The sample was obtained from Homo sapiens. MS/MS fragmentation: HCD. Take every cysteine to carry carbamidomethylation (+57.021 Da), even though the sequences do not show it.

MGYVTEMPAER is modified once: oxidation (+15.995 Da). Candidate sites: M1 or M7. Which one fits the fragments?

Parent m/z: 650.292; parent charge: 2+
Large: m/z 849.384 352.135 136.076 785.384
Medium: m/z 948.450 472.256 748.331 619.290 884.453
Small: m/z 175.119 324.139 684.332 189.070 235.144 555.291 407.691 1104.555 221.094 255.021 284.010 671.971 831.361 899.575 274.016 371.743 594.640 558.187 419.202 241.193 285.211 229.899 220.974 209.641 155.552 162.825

M7 is the modified position, so the peptide reads MGYVTEM[Oxidation]PAER. It is M7, and not M1, that fits b(3) at 352.135, y(7) at 849.384 and y(8) at 948.450.

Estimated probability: 99%
Peaks accounted for: y(1) at 175.119, y(4) at 472.256, y(5) at 619.290, y(6) at 748.331, y(7) at 849.384, y(8) at 948.450, b(2) at 189.070, b(3) at 352.135, y(5)-64 at 555.291, y(6)-64 at 684.332, y(7)-64 at 785.384, y(7)-18 at 831.361, y(8)-64 at 884.453, a(3) at 324.139, int(GY) at 221.094, imm(Y) at 136.076